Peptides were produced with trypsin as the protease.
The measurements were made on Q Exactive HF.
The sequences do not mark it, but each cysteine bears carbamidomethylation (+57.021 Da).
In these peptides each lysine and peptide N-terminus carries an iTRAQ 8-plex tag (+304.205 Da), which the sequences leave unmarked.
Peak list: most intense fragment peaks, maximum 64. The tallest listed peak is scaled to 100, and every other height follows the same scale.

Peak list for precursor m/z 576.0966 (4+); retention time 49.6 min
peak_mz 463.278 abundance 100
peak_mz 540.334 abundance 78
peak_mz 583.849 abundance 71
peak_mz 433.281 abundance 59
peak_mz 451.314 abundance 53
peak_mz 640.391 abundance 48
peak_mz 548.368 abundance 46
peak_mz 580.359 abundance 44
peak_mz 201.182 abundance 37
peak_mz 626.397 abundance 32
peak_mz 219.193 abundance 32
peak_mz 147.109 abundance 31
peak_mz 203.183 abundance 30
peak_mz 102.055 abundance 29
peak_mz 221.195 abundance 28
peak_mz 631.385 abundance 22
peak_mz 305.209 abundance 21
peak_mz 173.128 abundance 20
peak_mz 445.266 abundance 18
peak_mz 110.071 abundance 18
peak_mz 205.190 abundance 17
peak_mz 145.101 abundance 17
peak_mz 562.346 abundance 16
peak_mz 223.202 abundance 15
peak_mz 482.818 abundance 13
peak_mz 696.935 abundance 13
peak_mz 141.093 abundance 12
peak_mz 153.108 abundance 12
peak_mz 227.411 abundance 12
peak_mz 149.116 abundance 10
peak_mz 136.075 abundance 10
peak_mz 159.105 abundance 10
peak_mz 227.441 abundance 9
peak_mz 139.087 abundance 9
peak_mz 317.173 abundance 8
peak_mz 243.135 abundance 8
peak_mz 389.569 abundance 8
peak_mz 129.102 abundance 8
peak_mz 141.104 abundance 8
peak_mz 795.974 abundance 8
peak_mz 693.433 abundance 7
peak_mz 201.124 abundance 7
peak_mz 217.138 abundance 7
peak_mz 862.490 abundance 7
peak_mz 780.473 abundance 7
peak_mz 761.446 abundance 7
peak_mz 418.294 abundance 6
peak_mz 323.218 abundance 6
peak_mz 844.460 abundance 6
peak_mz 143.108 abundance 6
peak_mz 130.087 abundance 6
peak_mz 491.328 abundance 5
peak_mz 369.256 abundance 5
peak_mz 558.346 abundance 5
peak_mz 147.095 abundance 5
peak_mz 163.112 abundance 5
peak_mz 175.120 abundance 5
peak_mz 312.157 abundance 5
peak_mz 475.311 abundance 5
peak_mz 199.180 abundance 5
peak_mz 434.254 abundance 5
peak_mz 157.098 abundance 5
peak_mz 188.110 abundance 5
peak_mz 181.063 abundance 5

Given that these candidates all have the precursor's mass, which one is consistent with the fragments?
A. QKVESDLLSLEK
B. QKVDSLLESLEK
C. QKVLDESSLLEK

QKVDSLLESLEK (B).

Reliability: firm
Annotated peaks: 540.334 [b4++] | 583.849 [b5++] | 433.281 [b2++] | 451.314 [y1] | 640.391 [b6++] | 580.359 [y2] | 102.055 [imm. E] | 631.385 [b6-H2O++] | 305.209 [intact tag] | 562.346 [y2-H2O] | 482.818 [b3++] | 696.935 [b7++] | 795.974 [b9-H2O++] | 693.433 [y3] | 780.473 [y4] | 761.446 [b8++]